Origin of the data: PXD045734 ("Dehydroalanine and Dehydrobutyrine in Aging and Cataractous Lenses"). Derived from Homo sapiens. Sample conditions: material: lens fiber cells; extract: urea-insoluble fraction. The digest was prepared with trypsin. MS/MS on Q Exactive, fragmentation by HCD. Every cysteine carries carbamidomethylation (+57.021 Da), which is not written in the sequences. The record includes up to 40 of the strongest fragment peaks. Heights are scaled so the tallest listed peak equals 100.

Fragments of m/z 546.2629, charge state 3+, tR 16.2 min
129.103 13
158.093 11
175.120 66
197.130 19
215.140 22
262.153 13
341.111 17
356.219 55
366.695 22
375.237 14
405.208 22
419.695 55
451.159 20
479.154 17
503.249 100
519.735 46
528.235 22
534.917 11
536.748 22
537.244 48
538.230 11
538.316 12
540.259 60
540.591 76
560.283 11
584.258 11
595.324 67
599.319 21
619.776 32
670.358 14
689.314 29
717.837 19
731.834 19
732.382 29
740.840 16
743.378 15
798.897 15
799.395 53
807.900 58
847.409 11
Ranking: no peptide assigned
Measured neutral mass: 1635.767 Da